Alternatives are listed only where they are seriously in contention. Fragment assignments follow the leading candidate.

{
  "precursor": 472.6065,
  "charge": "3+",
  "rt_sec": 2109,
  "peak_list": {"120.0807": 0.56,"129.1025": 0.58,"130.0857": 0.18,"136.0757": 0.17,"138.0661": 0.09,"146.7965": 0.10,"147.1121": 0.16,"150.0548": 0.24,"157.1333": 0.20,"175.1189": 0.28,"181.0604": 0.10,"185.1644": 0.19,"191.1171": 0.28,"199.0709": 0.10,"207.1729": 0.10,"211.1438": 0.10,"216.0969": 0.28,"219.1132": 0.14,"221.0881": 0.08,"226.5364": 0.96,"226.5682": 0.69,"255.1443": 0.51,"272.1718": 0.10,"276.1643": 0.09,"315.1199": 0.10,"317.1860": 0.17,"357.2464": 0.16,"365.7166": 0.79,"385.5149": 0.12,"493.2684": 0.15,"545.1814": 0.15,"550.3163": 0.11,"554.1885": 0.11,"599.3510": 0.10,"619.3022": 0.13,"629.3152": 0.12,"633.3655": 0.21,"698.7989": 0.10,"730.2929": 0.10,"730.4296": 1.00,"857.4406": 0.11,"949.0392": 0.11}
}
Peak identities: {"y1 +K": 147.1121, "y3 +PL": 357.2464, "y7": 857.4406, "y8^2+ +K": 493.2684, "y10^2+ +VI": 599.3510, "b2 +AF": 219.1132, "y1-18": 129.1025, "y1-17": 130.0857, "a2": 191.1171, "immonium F": 120.0807, "immonium Y": 136.0757}
Candidate: AFVIKEYAHPLK (0.90)
Molecular formula: C69H106N16O16
Monoisotopic mass: 1414.7973 Da
Error: +0.3 ppm
Matched intensity: 25%
Order taken from the database: A1-F2, V3-I4, E6-H9, P10-L11

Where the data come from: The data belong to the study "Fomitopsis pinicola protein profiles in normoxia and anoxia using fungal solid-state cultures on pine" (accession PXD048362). The sample material stems from Fomitopsis pinicola. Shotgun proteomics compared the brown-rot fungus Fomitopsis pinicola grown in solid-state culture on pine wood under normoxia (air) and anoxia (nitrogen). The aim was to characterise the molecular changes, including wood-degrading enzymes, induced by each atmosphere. Digestion enzyme: trypsin. The experiment used Orbitrap Exploris 480 as its mass spectrometer.